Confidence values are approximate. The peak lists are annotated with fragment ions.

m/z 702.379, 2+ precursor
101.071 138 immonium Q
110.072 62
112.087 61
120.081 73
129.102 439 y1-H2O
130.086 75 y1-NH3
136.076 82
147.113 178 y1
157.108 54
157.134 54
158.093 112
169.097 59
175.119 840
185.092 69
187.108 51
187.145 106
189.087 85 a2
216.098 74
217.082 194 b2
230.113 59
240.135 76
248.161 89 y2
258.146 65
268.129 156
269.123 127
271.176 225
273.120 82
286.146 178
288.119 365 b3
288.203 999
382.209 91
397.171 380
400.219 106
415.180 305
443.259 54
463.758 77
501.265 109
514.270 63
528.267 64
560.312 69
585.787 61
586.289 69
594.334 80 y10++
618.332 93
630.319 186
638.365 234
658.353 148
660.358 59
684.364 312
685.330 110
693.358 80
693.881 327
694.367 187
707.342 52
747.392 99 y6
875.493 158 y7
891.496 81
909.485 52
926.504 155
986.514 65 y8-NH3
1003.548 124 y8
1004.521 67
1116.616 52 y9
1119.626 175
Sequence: SEAIQKELEQTK
Estimated probability: 90%
Could also be: none
Mods: none
Chemical formula: C59H102N16O23
Monoisotopic mass: 1402.7304 Da
Bond coverage: 7 of 11
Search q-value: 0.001
Observed mass: 1402.743 Da

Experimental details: Species in the dataset: Homo sapiens and Mus musculus. The proteins underwent trypsin digestion. Acquisition instrument: Q Exactive.